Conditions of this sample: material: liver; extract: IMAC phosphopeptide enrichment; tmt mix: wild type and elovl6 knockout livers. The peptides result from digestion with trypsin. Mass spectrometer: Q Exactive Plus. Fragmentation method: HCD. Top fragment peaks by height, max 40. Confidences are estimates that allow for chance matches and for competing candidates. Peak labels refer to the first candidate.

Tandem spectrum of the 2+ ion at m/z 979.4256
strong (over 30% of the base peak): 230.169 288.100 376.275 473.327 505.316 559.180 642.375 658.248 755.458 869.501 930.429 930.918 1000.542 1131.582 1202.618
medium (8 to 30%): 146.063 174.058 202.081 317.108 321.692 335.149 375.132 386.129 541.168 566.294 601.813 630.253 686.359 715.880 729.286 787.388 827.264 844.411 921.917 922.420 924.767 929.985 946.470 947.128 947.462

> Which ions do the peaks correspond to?
y3 at 642.38; y1 at 376.28; y2 at 505.32; y8 at 1202.62; y6 at 1000.54; b6-H3PO4 at 658.25; y5 at 869.50; whole tag at 230.17; b5-H3PO4 at 559.18; y7 at 1131.58; b2 at 288.10; p-H3PO4^2+ at 930.43; y4 at 755.46; b1 at 174.06; b3 at 375.13; y8^2+ at 601.81; b7-H3PO4 at 729.29; y7^2+ at 566.29; internal-NSD at 317.11; b7 at 827.26; a1 at 146.06; internal-NS at 202.08

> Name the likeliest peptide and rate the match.
(ac)-MNSDS(ph)VAMMNLHEK(tmt), 0.98

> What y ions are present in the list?
y1, y2, y3, y4, y5, y6, y7 and y8.